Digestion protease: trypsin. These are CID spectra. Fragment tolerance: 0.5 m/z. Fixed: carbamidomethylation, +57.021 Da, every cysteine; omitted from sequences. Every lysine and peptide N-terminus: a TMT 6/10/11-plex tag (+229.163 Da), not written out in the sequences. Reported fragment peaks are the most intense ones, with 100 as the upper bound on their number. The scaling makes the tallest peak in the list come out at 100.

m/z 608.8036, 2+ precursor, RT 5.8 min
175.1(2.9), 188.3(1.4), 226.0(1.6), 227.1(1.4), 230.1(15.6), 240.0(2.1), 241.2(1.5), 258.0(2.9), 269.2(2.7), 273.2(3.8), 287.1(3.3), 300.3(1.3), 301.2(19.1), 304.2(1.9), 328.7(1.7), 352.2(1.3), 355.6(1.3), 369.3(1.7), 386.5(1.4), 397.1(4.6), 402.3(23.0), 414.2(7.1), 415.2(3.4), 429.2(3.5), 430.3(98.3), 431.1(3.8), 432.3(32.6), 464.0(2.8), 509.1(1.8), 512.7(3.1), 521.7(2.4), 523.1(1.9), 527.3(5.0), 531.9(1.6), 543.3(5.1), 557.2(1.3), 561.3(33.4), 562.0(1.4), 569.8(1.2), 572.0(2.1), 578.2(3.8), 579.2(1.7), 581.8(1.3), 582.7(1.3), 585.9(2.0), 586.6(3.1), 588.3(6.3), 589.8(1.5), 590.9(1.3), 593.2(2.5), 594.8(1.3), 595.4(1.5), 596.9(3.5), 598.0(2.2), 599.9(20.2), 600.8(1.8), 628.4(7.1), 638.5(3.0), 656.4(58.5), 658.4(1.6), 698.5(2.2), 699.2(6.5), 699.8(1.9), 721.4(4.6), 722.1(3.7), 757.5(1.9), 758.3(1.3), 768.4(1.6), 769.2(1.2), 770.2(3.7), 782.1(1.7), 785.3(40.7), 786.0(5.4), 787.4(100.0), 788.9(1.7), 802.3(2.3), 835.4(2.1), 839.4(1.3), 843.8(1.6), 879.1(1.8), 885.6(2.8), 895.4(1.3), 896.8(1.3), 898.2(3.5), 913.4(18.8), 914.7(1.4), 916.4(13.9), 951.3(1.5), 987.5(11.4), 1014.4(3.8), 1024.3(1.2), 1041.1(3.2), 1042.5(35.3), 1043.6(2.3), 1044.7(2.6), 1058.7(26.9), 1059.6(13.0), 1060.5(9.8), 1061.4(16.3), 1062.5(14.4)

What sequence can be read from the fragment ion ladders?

The neutral mass calculated from the precursor m/z 608.8036 and charge 2+ is 1215.593 Da.

y ions, from the C-terminus, starting at water plus a proton (19.018):
y1 175.1: +156.1 = R
y3 432.3: +257.2 = a gap, perhaps A + W, or C(+57.02) + P, or E + Q, or R + T
y4 561.3: +129.0 = E
y6 787.4: +226.1 = a gap, perhaps E + P, or L/I + L/I
y7 916.4: +129.0 = E
From the final y ion to the whole peptide (MH+): 300.2 = A with the terminal +229.16

b ions read from the N-terminal end; the starting point is a proton (1.007):
b1 301.2: +300.2 = A with the terminal +229.16
b2 430.3: +129.1 = E
b3 527.3: +97.0 = P
b4 656.4: +129.1 = E
b5 785.3: +128.9 = E
b6 913.4: +128.1 = Q
b7 1042.5: +129.1 = E
The last b ion falls 156.1 short of MH+ minus water, which corresponds to R

The sequence assigned to this spectrum is AEPEEQER, and its computed mass is 1215.593 Da.

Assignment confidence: 99%
Explained peaks: y1 (175.1); y3 (432.3); y4 (561.3); y6 (787.4); y7 (916.4); b1 (301.2); b2 (430.3); b3 (527.3); b4 (656.4); b5 (785.3); b6 (913.4); b7 (1042.5); y2-NH3 (287.1); y3-H2O (414.2); y4-H2O (543.3); a1 (273.2); a2 (402.3); a4 (628.4); a7 (1014.4); precursor-H2O^2 (599.9); b2 isotope (431.1); b7 isotope (1043.6)